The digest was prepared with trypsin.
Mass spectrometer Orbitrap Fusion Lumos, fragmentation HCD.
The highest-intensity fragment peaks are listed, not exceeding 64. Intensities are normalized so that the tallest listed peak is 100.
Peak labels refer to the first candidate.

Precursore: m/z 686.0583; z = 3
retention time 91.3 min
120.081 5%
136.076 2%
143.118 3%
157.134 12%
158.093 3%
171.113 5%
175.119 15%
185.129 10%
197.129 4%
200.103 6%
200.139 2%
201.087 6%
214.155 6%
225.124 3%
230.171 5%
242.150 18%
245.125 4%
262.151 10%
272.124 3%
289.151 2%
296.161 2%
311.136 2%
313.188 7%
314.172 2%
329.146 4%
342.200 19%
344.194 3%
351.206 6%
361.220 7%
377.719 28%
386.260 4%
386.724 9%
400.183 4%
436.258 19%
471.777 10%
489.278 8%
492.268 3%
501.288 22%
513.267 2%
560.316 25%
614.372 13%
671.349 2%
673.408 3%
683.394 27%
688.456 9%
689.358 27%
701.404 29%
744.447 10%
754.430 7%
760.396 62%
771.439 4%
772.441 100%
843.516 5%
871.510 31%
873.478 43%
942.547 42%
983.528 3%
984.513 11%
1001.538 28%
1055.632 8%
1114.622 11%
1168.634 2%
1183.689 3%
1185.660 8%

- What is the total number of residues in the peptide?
  A total of 18 residues.

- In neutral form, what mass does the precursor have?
  Take the m/z, subtract 1.00728, multiply what remains by 3, and you get 2055.153 Da.

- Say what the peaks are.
  772.441: b6
760.396: y7
873.478: y8
942.547: b8
871.510: b7
701.404: b5
1001.538: y9
683.394: b5-H2O
689.358: y6
560.316: y5
501.288: b3
242.150: internal LQ
175.119: y1
614.372: b4
157.134: internal AL-CO
1114.622: y10
984.513: y9-NH3
262.151: y2
744.447: a6
185.129: internal AL
1185.660: y11
1055.632: b9
489.278: y4
313.188: internal ALQ
361.220: y3
754.430: b6-H2O
201.087: internal AE
200.103: internal AQ
214.155: internal LQ-CO
843.516: a7
230.171: whole tag
171.113: internal AV
245.125: y2-NH3
400.183: internal AEAQ
386.260: b2
329.146: internal EAQ
158.093: y1-NH3
492.268: y9-H2O++
143.118: internal AV-CO
272.124: internal AEA
983.528: y9-H2O
673.408: a5
344.194: y3-NH3
1183.689: b10
1168.634: y11-NH3
314.172: internal LAE
311.136: internal EAQ-H2O
671.349: y6-H2O
296.161: internal LAE-H2O

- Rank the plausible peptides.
  (+229.16)-GVDLSAVALQLAEAQVSR - very strong, 99%

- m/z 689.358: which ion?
  Ion: y6. m/z: 689.358. Corresponds to the last 6 residues (EAQVSR), charge 1+.